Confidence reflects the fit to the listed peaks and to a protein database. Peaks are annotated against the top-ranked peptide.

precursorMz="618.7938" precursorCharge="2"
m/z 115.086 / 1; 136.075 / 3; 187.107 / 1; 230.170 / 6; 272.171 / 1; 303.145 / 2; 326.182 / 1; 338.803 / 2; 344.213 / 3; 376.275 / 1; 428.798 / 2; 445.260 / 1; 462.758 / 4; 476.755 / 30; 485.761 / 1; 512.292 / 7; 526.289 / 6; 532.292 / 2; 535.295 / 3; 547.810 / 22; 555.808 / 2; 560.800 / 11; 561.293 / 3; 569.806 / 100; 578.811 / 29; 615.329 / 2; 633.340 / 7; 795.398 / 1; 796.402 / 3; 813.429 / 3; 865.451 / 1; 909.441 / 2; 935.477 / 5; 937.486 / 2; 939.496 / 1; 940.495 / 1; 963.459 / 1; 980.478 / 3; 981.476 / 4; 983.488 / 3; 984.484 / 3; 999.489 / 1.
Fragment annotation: [(344.21, "b1"), (445.26, "b2"), (532.29, "b3"), (633.34, "b4"), (796.40, "b5"), (476.76, "b6++"), (526.29, "b7++"), (187.11, "y2-H3PO4"), (795.40, "y7-H3PO4"), (615.33, "b4-H2O"), (935.48, "b6-NH3"), (569.81, "p-H3PO4++"), (136.08, "Imm-Y"), (230.17, "tag ion")]
Top candidate: (+229.16)-NTSTYRVS(+79.97) (0.99)
Mods: a TMT 6/10/11-plex tag on the N-terminus and phosphorylation on S8
Precursor error: -1.6 ppm
Explained intensity: 59%
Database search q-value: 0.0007
From protein: [Pyruvate dehydrogenase (acetyl-transferring)] kinase isozyme 2, mitochondrial (Pdk2, Q9JK42)
Location: 400-407
Taxon: Mus musculus
Observed mass: 1235.573 Da
Order not fixed by the main ion series: none

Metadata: The biological material was derived from Mus musculus. Recorded for this sample: strain: C57BL/6J; material: quadriceps muscle; extract: TiO2 phosphopeptide enrichment (acetyl-lysine flow-through); sex: female; mixed groups: young, aged, aged + Corylin, pooled reference. The protein sample was treated with trypsin for digestion. Recorded on Orbitrap Fusion Lumos.